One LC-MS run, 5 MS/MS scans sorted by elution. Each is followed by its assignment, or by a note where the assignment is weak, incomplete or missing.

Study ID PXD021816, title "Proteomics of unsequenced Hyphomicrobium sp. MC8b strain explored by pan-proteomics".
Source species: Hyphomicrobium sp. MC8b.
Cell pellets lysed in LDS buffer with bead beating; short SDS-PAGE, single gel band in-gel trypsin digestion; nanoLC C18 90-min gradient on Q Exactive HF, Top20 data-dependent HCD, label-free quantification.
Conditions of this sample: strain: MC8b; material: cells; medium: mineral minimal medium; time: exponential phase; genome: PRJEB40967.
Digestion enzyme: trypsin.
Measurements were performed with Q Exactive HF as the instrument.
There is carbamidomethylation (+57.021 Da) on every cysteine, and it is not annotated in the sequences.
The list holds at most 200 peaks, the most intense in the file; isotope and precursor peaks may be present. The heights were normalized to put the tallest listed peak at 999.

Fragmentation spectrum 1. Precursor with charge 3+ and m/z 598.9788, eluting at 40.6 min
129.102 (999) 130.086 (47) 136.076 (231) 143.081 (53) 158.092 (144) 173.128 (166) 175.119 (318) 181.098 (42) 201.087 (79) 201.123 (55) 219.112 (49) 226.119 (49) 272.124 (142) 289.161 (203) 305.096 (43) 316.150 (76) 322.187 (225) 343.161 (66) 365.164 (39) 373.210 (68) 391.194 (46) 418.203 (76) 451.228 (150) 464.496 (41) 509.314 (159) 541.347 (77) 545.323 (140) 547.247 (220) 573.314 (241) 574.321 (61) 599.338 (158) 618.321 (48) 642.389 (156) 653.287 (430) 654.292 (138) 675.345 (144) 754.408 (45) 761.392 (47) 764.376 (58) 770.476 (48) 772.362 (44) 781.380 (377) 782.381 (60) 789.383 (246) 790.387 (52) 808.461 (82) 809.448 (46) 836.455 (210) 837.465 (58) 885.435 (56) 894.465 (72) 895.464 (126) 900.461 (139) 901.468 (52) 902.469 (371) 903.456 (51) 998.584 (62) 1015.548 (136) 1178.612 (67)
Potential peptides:
1. M[+15.9949]RIGVPTEIKSDEFR isolated at M+1 (prob. 99%)
Bonds covered: 7 of 14
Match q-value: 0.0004
Protein match: Alanine dehydrogenase (HYPDE_32958, N0B419)
Precursor neutral mass: 1793.915 Da (M+1 peak)
Residues whose order the peaks leave open: M1-V5, P6-E8, S11-D12
Labelled peaks:
* 175.119 = y1
* 322.187 = y2
* 451.228 = y3
* 226.119 = y3^2+
* 653.287 = y5
* 781.380 = y6
* 391.194 = y6^2+
* 894.465 = y7
* 573.314 = b5
* 900.461 = b8
* 158.092 = y1-NH3
* 509.314 = b5-CH4SO
* 836.455 = b8-CH4SO
* 545.323 = a5
* 574.321 = b5 13C
* 654.292 = y5 13C
* 782.381 = y6 13C
* 837.465 = b8-CH4SO 13C
* 895.464 = y7 13C
* 901.468 = b8 13C

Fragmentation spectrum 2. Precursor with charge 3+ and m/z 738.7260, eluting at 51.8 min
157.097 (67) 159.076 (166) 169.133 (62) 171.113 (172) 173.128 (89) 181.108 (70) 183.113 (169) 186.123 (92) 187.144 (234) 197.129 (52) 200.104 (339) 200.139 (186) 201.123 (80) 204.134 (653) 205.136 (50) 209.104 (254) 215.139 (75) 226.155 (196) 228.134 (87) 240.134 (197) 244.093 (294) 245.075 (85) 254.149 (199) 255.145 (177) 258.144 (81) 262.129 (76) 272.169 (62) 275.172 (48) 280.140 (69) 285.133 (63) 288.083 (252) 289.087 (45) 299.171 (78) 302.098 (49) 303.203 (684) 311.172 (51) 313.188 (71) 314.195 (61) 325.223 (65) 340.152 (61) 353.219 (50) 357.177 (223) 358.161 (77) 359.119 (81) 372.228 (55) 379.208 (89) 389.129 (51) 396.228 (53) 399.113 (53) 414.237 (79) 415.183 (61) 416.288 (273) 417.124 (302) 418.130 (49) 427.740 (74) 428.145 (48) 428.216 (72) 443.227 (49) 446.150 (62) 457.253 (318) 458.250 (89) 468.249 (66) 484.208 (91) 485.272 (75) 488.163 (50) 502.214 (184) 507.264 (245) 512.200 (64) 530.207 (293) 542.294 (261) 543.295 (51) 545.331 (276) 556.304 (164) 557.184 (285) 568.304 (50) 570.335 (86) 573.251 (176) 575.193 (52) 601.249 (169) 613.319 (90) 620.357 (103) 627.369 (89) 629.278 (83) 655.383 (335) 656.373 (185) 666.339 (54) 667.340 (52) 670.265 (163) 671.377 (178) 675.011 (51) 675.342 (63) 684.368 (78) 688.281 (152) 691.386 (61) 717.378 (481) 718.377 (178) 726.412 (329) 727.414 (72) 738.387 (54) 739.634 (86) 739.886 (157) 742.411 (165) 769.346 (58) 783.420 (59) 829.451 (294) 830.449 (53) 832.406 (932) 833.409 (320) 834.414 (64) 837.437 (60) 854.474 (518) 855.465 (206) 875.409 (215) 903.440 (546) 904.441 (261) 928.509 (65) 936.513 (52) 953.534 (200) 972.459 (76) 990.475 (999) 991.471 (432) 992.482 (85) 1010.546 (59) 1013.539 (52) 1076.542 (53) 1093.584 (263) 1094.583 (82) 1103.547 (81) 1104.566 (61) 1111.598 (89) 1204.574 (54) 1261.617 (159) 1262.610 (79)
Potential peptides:
1. QIARIT[+27.9949]IEGTISEDRDQLK (prob. 30%)
Precursor neutral mass: 2213.156 Da
Labelled peaks:
* 903.440 = y7
* 990.475 = y8
* 1103.547 = y9
* 1261.617 = y11
* 313.188 = b3
* 953.534 = b8
* 1010.546 = b9
* 1111.598 = b10
* 556.304 = b10^2+
* 656.373 = b12^2+
* 485.272 = y4-H2O
* 443.227 = y7-H2O^2+
* 972.459 = y8-H2O
* 936.513 = b8-NH3
* 1093.584 = b10-H2O
* 904.441 = y7 13C
* 991.471 = y8 13C
* 992.482 = y8 13C2
* 1094.583 = b10-H2O 13C
* 1262.610 = y11 13C

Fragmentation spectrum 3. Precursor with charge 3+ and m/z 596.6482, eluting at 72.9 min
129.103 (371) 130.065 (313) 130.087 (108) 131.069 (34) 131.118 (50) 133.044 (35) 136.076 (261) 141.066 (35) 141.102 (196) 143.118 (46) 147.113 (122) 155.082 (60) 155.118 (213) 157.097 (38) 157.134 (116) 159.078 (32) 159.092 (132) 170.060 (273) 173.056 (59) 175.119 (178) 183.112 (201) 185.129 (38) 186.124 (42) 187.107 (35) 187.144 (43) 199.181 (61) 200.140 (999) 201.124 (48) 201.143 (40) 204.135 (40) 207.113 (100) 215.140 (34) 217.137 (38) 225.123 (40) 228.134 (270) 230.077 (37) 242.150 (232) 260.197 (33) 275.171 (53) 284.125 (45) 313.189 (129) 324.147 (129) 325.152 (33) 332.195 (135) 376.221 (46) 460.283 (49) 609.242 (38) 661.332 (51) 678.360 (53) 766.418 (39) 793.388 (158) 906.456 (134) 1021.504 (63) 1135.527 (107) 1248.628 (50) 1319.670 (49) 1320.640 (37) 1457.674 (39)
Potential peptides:
1. NIIQALNDLDW[+31.9898]KGAGK (prob. 90%)
Precursor error: +0.8 ppm
Bonds covered: 13 of 15
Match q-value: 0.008
Protein match: Citryl-CoA lyase (HYPDE_38943, N0B8U3)
Precursor neutral mass: 1786.923 Da
Residues whose order the peaks leave open: N1-I2, I3-Q4
Labelled peaks:
* 147.113 = y1
* 204.135 = y2
* 275.171 = y3
* 332.195 = y4
* 460.283 = y5
* 678.360 = y6
* 793.388 = y7
* 906.456 = y8
* 1021.504 = y9
* 1135.527 = y10
* 1248.628 = y11
* 1319.670 = y12
* 228.134 = b2
* 129.103 = y1-H2O
* 130.087 = y1-NH3
* 186.124 = y2-H2O
* 187.107 = y2-NH3
* 661.332 = y6-NH3
* 200.140 = a2
* 157.134 = int(AL-CO)
* 185.129 = int(AL)
* 230.077 = int(ND)
* 242.150 = int(IQ)
* 313.189 = int(IQA)
* 159.092 = Imm-W
* 201.143 = a2 13C

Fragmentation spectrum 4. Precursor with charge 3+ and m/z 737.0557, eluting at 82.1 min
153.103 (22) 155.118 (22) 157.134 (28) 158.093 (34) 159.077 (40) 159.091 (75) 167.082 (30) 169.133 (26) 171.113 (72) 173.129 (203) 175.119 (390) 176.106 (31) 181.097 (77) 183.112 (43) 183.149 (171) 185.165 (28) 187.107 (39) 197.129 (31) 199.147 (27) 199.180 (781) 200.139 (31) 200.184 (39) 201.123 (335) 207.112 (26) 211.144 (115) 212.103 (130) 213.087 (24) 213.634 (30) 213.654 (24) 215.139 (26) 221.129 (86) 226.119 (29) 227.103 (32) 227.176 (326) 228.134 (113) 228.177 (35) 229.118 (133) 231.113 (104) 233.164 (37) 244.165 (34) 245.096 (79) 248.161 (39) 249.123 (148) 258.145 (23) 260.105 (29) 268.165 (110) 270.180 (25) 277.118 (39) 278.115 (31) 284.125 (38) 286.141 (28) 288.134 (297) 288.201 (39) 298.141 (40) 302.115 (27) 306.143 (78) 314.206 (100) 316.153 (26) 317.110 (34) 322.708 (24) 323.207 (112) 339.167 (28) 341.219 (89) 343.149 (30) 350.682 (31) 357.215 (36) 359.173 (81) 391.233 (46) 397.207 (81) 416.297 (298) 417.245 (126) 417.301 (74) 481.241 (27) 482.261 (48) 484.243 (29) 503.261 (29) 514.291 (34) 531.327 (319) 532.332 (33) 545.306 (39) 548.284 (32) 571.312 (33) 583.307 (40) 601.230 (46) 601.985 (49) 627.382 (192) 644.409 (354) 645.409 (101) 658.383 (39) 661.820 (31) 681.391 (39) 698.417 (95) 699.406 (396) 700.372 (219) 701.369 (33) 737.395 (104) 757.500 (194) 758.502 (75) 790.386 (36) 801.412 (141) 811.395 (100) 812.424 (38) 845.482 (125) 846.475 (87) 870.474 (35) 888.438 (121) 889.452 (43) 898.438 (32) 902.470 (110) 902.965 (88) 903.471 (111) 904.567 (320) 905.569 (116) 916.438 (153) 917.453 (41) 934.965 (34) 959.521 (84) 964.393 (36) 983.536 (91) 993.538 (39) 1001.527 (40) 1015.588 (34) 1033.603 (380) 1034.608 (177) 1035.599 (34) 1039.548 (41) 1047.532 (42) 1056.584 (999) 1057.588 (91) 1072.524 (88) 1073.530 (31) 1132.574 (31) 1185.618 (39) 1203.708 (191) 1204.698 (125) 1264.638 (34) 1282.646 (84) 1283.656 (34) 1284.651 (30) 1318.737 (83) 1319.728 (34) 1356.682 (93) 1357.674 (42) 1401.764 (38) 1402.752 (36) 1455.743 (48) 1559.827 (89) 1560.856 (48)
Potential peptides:
1. ILN[+0.9840]PM[+15.9949]GTMDAIEFLIDKLR isolated at M+2 (prob. 55%)
2. ILNPMGTM[+15.9949]DAIEFLIDKLR isolated at M+3 (prob. 20%)
3. ILNPM[+15.9949]GTMDAIEFLIDKLR isolated at M+3 (prob. 15%)
Protein match: Transcription termination factor Rho (rho, N0BBI6)
Precursor neutral mass: 2208.145 Da (M+2 peak)
Labelled peaks (top candidate):
* 175.119 = y1
* 288.201 = y2
* 416.297 = y3
* 531.327 = y4
* 644.409 = y5
* 322.708 = y5^2+
* 757.500 = y6
* 904.567 = y7
* 1033.603 = y8
* 1047.532 = y18^2+
* 227.176 = b2
* 158.093 = y1-NH3
* 200.139 = y3-NH3^2+
* 627.382 = y5-NH3
* 1015.588 = y8-H2O
* 199.180 = a2
* 314.206 = a3
* 302.115 = int(PM[+15.9949]G)
* 357.215 = int(IDK)
* 200.184 = a2 13C
* 228.177 = b2 13C
* 323.207 = y5^2+ 13C
* 417.301 = y3 13C
* 532.332 = y4 13C
* 645.409 = y5 13C
* 758.502 = y6 13C
* 905.569 = y7 13C
* 1034.608 = y8 13C

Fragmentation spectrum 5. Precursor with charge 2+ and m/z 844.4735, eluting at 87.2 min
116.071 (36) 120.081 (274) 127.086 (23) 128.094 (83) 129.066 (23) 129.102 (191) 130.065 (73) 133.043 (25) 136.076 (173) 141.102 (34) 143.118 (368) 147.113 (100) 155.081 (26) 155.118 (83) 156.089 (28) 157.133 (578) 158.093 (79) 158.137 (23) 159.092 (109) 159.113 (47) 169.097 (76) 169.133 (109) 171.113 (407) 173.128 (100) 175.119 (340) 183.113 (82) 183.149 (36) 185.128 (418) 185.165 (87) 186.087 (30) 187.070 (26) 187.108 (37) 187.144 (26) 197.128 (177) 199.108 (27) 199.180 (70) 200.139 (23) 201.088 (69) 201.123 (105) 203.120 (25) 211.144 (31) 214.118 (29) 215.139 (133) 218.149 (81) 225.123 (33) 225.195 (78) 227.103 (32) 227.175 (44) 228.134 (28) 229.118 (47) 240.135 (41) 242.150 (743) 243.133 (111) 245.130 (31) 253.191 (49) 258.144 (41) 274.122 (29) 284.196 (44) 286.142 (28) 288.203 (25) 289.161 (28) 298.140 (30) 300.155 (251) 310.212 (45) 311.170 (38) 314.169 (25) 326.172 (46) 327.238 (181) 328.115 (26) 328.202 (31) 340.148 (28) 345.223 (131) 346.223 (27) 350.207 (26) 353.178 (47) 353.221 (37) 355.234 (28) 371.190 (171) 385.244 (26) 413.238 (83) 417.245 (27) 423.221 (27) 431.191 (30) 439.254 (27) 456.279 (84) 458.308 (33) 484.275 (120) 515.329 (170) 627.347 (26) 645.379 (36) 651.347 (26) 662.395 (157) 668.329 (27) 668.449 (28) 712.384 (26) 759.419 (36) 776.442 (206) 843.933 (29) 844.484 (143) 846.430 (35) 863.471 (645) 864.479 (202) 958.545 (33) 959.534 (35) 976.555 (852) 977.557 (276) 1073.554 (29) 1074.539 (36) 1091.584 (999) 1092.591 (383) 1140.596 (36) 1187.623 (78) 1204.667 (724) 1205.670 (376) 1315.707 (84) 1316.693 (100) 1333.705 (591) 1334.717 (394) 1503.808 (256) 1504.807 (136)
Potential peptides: no reliable match
Precursor neutral mass: 1686.932 Da